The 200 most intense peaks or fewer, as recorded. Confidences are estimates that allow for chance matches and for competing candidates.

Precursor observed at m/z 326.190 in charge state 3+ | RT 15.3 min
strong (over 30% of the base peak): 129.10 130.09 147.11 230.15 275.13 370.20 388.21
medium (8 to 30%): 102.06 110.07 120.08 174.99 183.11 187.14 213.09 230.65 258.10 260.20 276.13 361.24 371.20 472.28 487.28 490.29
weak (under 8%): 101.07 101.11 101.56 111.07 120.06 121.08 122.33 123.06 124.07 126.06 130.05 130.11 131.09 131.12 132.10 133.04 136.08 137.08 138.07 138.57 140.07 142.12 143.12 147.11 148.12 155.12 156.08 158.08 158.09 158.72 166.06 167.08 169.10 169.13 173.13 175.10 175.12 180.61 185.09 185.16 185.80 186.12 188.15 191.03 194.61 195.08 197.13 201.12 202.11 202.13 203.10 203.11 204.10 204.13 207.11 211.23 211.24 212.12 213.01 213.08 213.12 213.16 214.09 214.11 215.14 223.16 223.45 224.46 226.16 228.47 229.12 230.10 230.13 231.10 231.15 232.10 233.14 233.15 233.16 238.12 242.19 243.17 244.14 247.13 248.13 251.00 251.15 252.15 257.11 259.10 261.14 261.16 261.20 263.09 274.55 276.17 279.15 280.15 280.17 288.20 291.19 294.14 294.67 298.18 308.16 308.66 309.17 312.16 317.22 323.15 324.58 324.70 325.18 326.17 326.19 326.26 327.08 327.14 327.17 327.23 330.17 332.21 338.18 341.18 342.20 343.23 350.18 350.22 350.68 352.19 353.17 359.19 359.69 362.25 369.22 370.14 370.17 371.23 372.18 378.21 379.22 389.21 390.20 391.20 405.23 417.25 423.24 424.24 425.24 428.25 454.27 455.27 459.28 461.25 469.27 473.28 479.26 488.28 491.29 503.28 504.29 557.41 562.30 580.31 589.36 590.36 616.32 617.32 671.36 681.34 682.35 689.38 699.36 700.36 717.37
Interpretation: HHLVETLK
Chance of being right: 99%
Modified residues: none | Chemical formula: C44H73N13O12 | Calculated monoisotopic mass: 975.5502 Da | Bond coverage: 6 of 7 | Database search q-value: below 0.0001 | Taxon: Homo sapiens | Termini: one end was not made by the enzyme
Identified fragments: 147.11 is y(1), 260.20 is y(2), 361.24 is y(3), 490.29 is y(4), 589.36 is y(5), 275.13 is b(2), 138.07 is b(2)++, 388.21 is b(3), 194.61 is b(3)++, 487.28 is b(4), 244.14 is b(4)++, 616.32 is b(5), 308.66 is b(5)++, 717.37 is b(6), 359.19 is b(6)++, 129.10 is y(1)-H2O, 130.09 is y(1)-NH3, 242.19 is y(2)-H2O, 243.17 is y(2)-NH3, 343.23 is y(3)-H2O, 472.28 is y(4)-H2O, 257.11 is b(2)-H2O, 370.20 is b(3)-H2O, 469.27 is b(4)-H2O, 699.36 is b(6)-H2O, 350.18 is b(6)-H2O++, 247.13 is a(2), 459.28 is a(4), 689.38 is a(6), 326.19 is p+++, 185.16 is internal LV-CO, 187.14 is internal TL-CO, 197.13 is internal TL-H2O, 201.12 is internal VE-CO, 203.10 is internal ET-CO, 213.09 is internal ET-H2O, 213.16 is internal LV, 215.14 is internal TL, 223.16 is internal HL-CO, 229.12 is internal VE, 231.10 is internal ET, 251.15 is internal HL, 312.16 is internal VET-H2O, 330.17 is internal VET, 342.20 is internal LVE, 350.22 is internal HLV, 479.26 is internal HLVE, 101.11 is K immonium, 102.06 is E immonium, 110.07 is H immonium, 111.07 is H immonium iso1, 130.11 is y(1)-H2O iso1, 131.09 is y(1)-NH3 iso1, 138.57 is b(2)++ iso1, 148.12 is y(1) iso1, 188.15 is internal TL-CO iso1, 202.13 is internal VE-CO iso1, 214.09 is internal ET-H2O iso1, 232.10 is internal ET iso1, 248.13 is a(2) iso1, 261.20 is y(2) iso1, 276.13 is b(2) iso1, 309.17 is b(5)++ iso1, 350.68 is b(6)-H2O++ iso1, 359.69 is b(6)++ iso1, 362.25 is y(3) iso1, 371.20 is b(3)-H2O iso1, 389.21 is b(3) iso1, 473.28 is y(4)-H2O iso1, 488.28 is b(4) iso1, 491.29 is y(4) iso1, 590.36 is y(5) iso1, 617.32 is b(5) iso1, 700.36 is b(6)-H2O iso1

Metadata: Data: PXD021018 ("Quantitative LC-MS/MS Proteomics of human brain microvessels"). Biological source: Homo sapiens. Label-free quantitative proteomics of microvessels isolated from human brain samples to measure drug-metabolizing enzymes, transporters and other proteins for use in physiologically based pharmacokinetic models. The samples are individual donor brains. Sample conditions: material: brain microvessels; extract: tryptic peptides (FASP). The protease here was trypsin. The instrument was Q Exactive HF, and the fragmentation method was HCD.